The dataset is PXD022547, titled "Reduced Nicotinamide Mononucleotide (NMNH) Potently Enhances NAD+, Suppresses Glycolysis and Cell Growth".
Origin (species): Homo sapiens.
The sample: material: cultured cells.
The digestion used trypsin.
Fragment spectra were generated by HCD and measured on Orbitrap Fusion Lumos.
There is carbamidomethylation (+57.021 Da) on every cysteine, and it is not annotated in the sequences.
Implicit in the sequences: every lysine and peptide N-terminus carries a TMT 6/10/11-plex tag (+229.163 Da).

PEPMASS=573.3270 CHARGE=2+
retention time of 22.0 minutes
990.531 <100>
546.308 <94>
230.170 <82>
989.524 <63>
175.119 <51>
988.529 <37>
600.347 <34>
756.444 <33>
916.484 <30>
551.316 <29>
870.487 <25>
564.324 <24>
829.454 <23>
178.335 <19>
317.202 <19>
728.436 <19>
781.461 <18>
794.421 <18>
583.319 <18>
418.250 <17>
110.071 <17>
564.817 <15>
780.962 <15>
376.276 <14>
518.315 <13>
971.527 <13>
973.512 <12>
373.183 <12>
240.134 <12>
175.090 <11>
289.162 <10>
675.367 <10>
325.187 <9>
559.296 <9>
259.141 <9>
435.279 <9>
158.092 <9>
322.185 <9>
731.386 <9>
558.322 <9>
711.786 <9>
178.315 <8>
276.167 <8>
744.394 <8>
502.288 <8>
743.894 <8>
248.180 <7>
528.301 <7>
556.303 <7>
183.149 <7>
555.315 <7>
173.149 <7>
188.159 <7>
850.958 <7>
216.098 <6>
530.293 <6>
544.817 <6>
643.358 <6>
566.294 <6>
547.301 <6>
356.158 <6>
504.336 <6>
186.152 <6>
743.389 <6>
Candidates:
1) STQPLNTR (0.99)
Modified residues: only the fixed ones; Elemental formula: C45[13C]4H85N14[15N]O16; Precursor mass error: -0.8 ppm; Intensity explained: 46%; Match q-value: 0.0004; Protein's organism: Homo sapiens; Order not fixed by the main ion series: none
Peak identities: 175.119 (y_1), 276.167 (y_2), 600.347 (y_5), 829.454 (y_7), 317.202 (b_1), 418.250 (b_2), 546.308 (b_3), 643.358 (b_4), 756.444 (b_5), 870.487 (b_6), 971.527 (b_7), 158.092 (y_1-17), 259.141 (y_2-17), 373.183 (y_3-17), 583.319 (y_5-17), 528.301 (b_3-18), 518.315 (a_3), 564.324 (precursor-18^2), 564.817 (precursor-17^2), 325.187 (int(PLN)), 230.170 (intact tag)